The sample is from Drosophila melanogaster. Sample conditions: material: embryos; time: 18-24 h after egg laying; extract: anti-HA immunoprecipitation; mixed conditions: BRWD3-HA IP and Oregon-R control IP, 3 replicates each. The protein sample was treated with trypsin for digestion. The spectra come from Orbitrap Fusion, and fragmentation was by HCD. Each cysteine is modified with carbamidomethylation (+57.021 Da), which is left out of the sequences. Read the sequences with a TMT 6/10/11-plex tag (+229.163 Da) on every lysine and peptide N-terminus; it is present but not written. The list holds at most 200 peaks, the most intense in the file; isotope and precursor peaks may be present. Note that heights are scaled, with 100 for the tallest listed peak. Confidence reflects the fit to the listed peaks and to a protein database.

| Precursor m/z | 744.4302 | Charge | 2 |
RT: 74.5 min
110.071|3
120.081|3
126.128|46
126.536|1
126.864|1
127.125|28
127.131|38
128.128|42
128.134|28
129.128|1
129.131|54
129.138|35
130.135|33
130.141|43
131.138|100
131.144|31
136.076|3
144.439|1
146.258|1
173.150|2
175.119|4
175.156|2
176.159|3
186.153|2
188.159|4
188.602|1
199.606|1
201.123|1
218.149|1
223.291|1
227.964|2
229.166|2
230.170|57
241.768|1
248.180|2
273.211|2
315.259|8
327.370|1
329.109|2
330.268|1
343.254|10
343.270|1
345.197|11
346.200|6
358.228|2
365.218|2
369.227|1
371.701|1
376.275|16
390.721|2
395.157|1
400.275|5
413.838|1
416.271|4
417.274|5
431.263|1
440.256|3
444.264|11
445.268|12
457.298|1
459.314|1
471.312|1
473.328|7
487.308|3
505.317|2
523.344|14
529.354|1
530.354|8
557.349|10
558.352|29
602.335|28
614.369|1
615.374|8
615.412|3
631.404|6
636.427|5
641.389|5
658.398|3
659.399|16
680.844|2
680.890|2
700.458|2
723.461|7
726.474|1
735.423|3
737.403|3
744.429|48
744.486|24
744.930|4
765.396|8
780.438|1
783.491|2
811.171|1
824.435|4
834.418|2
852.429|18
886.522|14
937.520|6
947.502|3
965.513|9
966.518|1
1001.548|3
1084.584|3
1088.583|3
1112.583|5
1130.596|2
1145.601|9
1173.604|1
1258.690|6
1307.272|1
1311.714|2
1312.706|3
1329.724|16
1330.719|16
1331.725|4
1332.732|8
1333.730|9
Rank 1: LGSDYSLFK
Confidence: near certain, 99%
Competing matches: nothing close
PTMs: only the fixed ones
Chemical formula: C64[13C]8H112N12[15N]2O19
Matched intensity: 72%
Backbone bonds with an ion: 8 of 8
Observed mass: 1486.846 Da
Residues the ladder does not order: none
Peak annotations: reporter ion = 131.138; intact tag = 230.170; reporter ion = 129.131; prec 2+ = 744.429; reporter ion = 126.128; reporter ion = 130.141; reporter ion = 128.128; reporter ion = 127.131; reporter ion = 129.138; reporter ion = 130.135; reporter ion = 131.144; b4 = 602.335; reporter ion = 127.125; reporter ion = 128.134; b6 = 852.429; y1 = 376.275; y5 = 886.522; y2 = 523.344; b1 = 343.254; y8 = 1145.601; b7 = 965.513; a1 = 315.259; b5 = 765.396; y4 = 723.461; a7 = 937.520; y3 = 636.427; b2 = 400.275; b8 = 1112.583; prec 2+ isotope = 744.930; a6 = 824.435; b7-H2O = 947.502; imm Y = 136.076; imm F = 120.081; y6 = 1001.548; y7 = 1088.583; a5 = 737.403; a8 = 1084.584; b3 = 487.308; prec-H2O 2+ = 735.423; b6-H2O = 834.418; a3 = 459.314; b7 isotope = 966.518; reporter ion = 129.128